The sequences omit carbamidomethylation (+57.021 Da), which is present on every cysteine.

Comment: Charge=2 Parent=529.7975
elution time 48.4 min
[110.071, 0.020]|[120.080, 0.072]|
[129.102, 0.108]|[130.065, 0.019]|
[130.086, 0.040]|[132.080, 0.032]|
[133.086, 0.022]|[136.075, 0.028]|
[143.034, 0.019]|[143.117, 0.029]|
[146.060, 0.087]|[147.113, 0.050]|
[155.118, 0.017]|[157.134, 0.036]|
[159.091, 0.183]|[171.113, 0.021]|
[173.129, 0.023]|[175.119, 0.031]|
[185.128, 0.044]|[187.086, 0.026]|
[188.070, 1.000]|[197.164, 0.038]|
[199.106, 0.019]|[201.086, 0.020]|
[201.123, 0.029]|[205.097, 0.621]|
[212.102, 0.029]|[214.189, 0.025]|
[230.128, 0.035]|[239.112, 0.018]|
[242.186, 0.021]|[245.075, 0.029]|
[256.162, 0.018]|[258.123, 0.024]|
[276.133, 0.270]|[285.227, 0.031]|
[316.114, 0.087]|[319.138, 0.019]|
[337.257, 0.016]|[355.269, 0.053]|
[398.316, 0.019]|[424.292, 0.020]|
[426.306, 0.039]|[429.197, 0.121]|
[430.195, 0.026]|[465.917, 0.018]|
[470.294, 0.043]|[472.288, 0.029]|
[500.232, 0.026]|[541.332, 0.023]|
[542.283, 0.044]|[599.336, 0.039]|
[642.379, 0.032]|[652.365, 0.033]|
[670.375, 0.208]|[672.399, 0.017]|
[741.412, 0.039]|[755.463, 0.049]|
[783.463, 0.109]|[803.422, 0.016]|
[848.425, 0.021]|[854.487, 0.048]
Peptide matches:
- KLIDEAIAW	99%
Mods: none
Formula: C50H79N11O14
Theoretical neutral mass: 1057.5808 Da
Precursor error: -0.3 ppm
Intensity explained: 46%
Bond coverage: 7 of 8
Stretches of unproven order: K1-L2
Peak labels: {"205.097": "y1", "276.133": "y2", "242.186": "b2", "355.269": "b3", "470.294": "b4", "599.336": "b5", "670.375": "b6", "783.463": "b7", "854.487": "b8", "187.086": "y1-H2O", "258.123": "y2-H2O", "337.257": "b3-H2O", "652.365": "b6-H2O", "214.189": "a2", "642.379": "a6", "755.463": "a7", "316.114": "internal DEA", "429.197": "internal IDEA", "159.091": "imm. W"}

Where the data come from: enzyme=trypsin. The measurements used Q Exactive as the mass spectrometer and HCD for fragmentation.